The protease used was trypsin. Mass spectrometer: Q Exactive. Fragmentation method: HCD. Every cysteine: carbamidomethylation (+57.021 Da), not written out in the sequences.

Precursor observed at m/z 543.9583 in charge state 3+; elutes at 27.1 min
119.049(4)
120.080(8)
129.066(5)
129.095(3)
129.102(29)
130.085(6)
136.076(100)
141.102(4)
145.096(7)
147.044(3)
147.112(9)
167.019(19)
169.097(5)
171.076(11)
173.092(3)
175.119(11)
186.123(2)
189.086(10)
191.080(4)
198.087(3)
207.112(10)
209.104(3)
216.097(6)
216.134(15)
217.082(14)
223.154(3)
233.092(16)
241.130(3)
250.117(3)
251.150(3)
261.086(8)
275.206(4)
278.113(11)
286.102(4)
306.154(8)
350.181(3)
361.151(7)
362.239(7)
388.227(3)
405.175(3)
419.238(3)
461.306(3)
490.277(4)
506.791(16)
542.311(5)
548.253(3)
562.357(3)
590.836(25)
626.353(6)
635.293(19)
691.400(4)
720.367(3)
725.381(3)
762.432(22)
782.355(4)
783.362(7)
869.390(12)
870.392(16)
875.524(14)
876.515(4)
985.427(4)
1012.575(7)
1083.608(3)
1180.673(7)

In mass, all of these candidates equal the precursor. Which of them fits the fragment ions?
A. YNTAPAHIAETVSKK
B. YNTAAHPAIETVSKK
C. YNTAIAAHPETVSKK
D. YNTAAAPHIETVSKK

Candidate A.

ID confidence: 0.99
Annotation: y_1 147.112 | y_2 275.206 | y_3 362.239 | y_4 461.306 | y_5 562.357 | y_6 691.400 | y_7 762.432 | y_8 875.524 | y_9 1012.575 | y_9²⁺ 506.791 | y_10 1083.608 | y_10²⁺ 542.311 | y_11 1180.673 | y_11²⁺ 590.836 | y_12²⁺ 626.353 | b_2 278.113 | y_1-H2O 129.102 | y_1-NH3 130.085 | y_14-NH3²⁺ 725.381 | b_2-NH3 261.086 | b_3-H2O 361.151 | a_2 250.117 | internal AP-CO 141.102 | internal TA-CO 145.096 | internal AP 169.097 | internal TA 173.092 | internal NT-H2O 198.087 | internal AH 209.104 | internal NT 216.097 | internal SK 216.134 | internal HI-CO 223.154 | internal HI 251.150 | internal PAH 306.154 | internal PAHI 419.238 | internal PAHIA 490.277 | imm. Y 136.076